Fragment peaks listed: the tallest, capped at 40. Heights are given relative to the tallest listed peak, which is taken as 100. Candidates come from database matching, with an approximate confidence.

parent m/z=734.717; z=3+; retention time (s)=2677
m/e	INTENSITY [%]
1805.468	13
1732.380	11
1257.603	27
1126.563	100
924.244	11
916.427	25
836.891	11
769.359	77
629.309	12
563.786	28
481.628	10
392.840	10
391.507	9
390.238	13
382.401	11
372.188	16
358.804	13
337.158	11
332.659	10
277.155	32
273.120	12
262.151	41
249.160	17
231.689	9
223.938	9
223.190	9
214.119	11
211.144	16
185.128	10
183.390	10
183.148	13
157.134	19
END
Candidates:
1. ALGTNVIYLMPIFPHGTDSR - very likely
Elemental formula: C100H156N26O28S | Theoretical neutral mass: 2201.1303 Da | Explained intensity: 75% | Source protein: Candidate alpha glycosidase Glycoside hydrolase family 13 (Fjoh_1208, A5FKN4) | Position in protein: 76-95 | Species: Flavobacterium johnsoniae | Measured neutral mass: 2201.129 Da | Order taken from the database: A1-L2, G3-L9, P11-I12, P14-D18, S19-R20
Assignments: 262.15 -> y2 | 769.36 -> y7 | 916.43 -> y8 | 1126.56 -> y10 | 563.79 -> y10 2+ | 1257.60 -> y11 | 629.31 -> y11 2+ | 185.13 -> b2 | 157.13 -> a2 | 183.15 -> int PI-CO | 211.14 -> int PI | 214.12 -> int NV | 249.16 -> int IY-CO | 273.12 -> int GTN | 277.16 -> int IY | 372.19 -> int GTNV | 390.24 -> int IYL

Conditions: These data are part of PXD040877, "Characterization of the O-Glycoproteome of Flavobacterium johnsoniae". Derived from Flavobacterium johnsoniae UW101. Recorded for this sample: strain: UW101; extract: SDS-PAGE gel bands, trypsin digest. The proteins were cleaved with trypsin. Mass spectrometer: Orbitrap Fusion Lumos.